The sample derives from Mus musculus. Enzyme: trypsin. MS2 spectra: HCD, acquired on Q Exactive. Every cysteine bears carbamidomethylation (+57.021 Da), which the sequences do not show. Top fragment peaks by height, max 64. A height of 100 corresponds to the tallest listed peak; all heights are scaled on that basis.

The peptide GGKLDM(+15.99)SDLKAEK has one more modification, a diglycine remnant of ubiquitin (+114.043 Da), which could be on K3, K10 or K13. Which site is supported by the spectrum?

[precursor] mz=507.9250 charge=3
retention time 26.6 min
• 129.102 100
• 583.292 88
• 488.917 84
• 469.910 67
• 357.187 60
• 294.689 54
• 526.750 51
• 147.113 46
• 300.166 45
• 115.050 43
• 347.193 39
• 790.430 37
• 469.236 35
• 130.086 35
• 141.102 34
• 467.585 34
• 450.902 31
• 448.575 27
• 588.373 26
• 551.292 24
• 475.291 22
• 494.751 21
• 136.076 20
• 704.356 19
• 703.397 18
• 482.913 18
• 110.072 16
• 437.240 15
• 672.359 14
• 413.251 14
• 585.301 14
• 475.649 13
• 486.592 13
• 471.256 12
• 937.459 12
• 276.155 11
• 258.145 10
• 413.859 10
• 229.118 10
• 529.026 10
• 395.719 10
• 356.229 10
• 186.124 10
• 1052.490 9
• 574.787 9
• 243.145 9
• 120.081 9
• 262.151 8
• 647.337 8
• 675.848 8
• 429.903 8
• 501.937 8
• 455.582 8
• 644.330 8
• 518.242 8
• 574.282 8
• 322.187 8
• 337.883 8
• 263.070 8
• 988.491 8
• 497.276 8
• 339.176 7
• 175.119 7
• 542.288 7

Assigned site K3: GGK(+114.04)LDM(+15.99)SDLKAEK. y5++ at 294.689, b3 at 357.187 and y10++ at 583.292 can be explained by K3 but not by K10. The ions y5++ at 294.689, b3 at 357.187 and y10++ at 583.292 fit K3 and not K13.

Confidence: near certain
Peaks accounted for: {"115.050": "b2", "129.102": "y1-H2O", "130.086": "y1-NH3", "147.113": "y1", "229.118": "int(LD)", "258.145": "y2-H2O", "263.070": "int(DM(+15.99))", "276.155": "y2", "294.689": "y5++", "300.166": "int(GK(+114.04))", "339.176": "b3-H2O", "347.193": "y3", "356.229": "int(K(+114.04)L)", "357.187": "b3", "395.719": "y7++", "413.251": "int(GK(+114.04)L)", "437.240": "y8-CH4SO++", "469.236": "y8++", "469.910": "y11+++", "471.256": "int(K(+114.04)LD)", "475.291": "y4", "486.592": "parent-CH4SO+++", "488.917": "y12+++", "494.751": "y9-CH4SO++", "518.242": "y9-NH3++", "526.750": "y9++", "551.292": "y10-CH4SO++", "574.282": "y10-H2O++", "574.787": "y10-H2O++ isotope", "583.292": "y10++", "585.301": "b5", "588.373": "y5", "672.359": "y11-CH4SO++", "703.397": "y6", "704.356": "y11++", "790.430": "y7", "937.459": "y8", "988.491": "y9-CH4SO", "1052.490": "y9"}